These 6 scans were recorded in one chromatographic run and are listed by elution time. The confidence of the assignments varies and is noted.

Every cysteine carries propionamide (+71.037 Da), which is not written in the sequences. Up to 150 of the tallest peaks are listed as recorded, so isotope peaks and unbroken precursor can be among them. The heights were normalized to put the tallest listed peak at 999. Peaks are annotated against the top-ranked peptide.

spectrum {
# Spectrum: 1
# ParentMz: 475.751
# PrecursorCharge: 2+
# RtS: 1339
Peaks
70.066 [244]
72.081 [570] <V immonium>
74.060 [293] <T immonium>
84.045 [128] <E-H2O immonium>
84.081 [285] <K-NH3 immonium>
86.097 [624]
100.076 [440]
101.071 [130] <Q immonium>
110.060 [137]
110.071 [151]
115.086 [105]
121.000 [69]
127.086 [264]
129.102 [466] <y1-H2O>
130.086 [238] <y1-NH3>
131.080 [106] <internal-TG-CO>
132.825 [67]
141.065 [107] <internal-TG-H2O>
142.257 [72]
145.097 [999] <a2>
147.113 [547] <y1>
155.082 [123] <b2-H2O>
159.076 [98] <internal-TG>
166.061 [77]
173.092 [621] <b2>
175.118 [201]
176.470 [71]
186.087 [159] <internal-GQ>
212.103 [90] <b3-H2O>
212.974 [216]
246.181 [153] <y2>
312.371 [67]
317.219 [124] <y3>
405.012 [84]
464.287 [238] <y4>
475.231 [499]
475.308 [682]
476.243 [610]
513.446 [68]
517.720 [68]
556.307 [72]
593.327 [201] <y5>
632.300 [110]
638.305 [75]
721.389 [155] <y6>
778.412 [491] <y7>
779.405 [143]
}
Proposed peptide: ATGQEFAVK
P(correct): 0.99
Lower-ranked matches: none close
Intensity explained: 55%
Bonds covered: 7 of 8
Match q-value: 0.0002

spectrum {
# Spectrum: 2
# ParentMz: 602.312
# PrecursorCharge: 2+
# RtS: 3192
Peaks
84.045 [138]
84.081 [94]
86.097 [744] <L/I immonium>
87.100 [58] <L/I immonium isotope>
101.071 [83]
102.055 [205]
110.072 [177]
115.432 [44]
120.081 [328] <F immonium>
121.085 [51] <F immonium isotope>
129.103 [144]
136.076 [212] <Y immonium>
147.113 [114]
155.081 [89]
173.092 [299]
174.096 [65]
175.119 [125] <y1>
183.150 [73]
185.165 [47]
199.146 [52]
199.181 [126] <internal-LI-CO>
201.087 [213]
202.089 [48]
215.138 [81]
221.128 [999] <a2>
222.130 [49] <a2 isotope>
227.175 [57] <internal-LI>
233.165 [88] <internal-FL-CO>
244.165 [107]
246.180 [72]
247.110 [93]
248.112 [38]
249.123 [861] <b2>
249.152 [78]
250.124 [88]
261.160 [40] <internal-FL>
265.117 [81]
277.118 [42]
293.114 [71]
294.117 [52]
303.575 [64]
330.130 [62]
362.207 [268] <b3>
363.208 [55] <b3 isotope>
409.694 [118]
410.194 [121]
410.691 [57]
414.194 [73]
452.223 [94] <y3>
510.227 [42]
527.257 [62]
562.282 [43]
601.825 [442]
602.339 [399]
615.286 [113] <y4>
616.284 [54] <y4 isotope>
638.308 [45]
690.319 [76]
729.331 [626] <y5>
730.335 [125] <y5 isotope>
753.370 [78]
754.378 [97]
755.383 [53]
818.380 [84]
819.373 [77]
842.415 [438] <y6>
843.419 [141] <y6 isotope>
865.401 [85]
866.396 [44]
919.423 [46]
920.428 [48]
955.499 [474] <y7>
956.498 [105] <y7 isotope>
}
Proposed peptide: TFLINYYNR
P(correct): 0.99
Lower-ranked matches: none close
Intensity explained: 56%
Bonds covered: 6 of 8
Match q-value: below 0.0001

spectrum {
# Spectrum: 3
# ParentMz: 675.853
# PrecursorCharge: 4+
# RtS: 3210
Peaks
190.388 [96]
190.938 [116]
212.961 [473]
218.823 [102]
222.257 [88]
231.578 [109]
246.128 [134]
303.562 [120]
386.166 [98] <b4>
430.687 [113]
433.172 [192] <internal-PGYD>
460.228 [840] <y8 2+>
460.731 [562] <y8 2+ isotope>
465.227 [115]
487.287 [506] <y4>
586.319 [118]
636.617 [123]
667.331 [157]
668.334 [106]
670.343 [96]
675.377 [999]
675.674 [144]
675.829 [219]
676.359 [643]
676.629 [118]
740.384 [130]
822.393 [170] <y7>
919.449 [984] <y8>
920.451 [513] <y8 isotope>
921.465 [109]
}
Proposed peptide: QGAESVLQNGLKQESLVPGYDPKDK
P(correct): 0.60
Lower-ranked matches: none close

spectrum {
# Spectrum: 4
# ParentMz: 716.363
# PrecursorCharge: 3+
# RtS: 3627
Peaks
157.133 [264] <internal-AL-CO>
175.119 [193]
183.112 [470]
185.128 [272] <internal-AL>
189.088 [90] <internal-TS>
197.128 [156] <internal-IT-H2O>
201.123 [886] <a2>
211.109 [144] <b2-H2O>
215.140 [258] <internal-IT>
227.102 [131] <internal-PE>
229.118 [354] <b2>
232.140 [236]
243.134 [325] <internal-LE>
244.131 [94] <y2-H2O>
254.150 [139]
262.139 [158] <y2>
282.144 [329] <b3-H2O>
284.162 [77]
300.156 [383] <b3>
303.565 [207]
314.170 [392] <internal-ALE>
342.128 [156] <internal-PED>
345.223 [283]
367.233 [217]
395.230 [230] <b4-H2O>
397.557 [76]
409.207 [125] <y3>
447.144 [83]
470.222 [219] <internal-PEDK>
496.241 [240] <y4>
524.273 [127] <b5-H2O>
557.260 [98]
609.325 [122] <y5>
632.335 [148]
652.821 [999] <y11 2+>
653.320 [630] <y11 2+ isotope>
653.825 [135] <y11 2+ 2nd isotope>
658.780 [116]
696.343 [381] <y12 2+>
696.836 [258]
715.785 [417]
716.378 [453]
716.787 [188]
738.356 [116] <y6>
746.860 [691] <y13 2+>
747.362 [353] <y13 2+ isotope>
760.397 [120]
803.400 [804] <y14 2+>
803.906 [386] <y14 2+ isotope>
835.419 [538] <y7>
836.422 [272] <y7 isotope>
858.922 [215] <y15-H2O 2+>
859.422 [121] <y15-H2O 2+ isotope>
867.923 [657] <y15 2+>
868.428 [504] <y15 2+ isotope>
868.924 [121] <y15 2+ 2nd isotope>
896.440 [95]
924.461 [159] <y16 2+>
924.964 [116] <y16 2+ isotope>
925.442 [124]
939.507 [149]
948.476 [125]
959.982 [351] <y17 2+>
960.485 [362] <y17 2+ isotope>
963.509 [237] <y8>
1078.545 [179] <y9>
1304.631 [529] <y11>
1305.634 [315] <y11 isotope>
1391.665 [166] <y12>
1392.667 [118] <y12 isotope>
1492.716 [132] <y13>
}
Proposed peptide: EVALEITSPEDKPEISFDK
P(correct): 0.99
Lower-ranked matches: none close
Intensity explained: 78%
Bonds covered: 15 of 18
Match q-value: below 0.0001

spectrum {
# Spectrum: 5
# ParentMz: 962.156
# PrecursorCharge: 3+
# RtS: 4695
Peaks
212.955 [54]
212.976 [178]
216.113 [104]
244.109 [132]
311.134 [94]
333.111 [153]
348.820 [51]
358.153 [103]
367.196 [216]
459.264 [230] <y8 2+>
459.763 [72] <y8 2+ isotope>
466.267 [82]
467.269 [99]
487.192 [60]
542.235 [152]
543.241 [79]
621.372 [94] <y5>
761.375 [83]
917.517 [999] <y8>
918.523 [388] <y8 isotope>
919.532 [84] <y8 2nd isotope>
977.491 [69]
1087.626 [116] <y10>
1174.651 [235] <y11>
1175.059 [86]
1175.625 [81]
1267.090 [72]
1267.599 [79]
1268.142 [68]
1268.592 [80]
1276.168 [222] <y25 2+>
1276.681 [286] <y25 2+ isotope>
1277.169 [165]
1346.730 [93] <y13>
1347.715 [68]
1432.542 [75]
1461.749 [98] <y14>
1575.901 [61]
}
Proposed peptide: GM(+15.99)EPGSSPLTTHVLDTASGLPAQGLYLR
P(correct): 0.90
Lower-ranked matches: none close
Intensity explained: 53%
Bonds covered: 7 of 27
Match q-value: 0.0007

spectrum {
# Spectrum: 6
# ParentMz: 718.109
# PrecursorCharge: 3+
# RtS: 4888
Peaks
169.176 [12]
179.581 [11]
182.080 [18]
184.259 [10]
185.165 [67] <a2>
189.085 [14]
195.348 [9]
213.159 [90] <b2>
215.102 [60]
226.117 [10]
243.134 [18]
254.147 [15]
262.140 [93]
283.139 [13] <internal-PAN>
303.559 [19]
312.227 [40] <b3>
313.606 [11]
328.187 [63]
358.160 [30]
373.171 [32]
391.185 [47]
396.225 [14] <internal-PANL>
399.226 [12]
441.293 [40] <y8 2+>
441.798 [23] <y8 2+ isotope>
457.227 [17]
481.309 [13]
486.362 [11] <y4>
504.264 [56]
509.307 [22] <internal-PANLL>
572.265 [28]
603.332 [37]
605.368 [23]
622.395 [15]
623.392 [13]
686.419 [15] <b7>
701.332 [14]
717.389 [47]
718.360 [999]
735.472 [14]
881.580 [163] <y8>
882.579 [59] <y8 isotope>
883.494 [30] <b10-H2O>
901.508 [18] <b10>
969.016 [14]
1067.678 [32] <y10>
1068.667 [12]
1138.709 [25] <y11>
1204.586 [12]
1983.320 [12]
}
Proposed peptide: IVVVGFAGGTIASVPANLLLLK
P(correct): 0.90
Lower-ranked matches: none close
Intensity explained: 27%
Bonds covered: 8 of 21
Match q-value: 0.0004

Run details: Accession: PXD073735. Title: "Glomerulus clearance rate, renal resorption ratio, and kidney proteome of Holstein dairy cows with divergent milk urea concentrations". Material from Bos taurus was analysed. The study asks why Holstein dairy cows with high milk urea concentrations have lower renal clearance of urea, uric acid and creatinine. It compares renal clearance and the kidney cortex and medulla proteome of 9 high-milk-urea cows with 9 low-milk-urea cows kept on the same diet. The protease used was trypsin. The instrument in this experiment was Q Exactive HF.